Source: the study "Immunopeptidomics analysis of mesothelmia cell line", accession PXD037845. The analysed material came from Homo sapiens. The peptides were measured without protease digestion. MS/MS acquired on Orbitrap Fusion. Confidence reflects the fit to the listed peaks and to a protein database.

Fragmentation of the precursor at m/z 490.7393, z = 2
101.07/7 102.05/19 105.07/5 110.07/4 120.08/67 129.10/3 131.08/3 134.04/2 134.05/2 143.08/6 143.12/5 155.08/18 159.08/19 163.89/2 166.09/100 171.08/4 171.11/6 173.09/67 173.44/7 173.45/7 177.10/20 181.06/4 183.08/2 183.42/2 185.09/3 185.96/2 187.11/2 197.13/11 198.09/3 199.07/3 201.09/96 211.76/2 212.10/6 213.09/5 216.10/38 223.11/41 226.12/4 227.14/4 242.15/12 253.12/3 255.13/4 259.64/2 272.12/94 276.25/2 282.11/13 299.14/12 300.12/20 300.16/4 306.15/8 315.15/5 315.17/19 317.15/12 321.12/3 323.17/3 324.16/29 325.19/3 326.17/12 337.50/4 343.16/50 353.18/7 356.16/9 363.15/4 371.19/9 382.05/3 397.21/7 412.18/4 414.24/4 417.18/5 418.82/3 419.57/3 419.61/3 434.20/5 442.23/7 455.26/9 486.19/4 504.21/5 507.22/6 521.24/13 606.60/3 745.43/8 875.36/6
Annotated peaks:
ion	m/z
imm Q	101.07
imm E	102.05
imm F	120.08
int. TG-CO	131.08
int. AA	143.08
int. AV-CO	143.12
int. TG	159.08
y1	166.09
int. AV	171.11
a2	173.09
b2-H2O	183.08
int. VS	187.11
int. SQ-H2O	198.09
b2	201.09
int. SQ	216.10
y2	223.11
int. AAV	242.15
b3	272.12
int. SQT-H2O	299.14
y3-H2O	306.15
a4	315.17
int. SQT	317.15
y3	324.16
b4	343.16
int. EAAV	371.19
a5	414.24
y4-H2O	434.20
b5	442.23
y5-H2O	521.24
Proposed sequence: AEAAVSQTGF - confident, 99%
Modifications: none
Chemical formula: C42H65N11O16
Mass error: +3.0 ppm
Intensity explained: 73%
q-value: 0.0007
Protein match: Angiogenic factor with G patch and FHA domains 1 (AGGF1, Q8N302)
Position in protein: 198-207
Taxon: Homo sapiens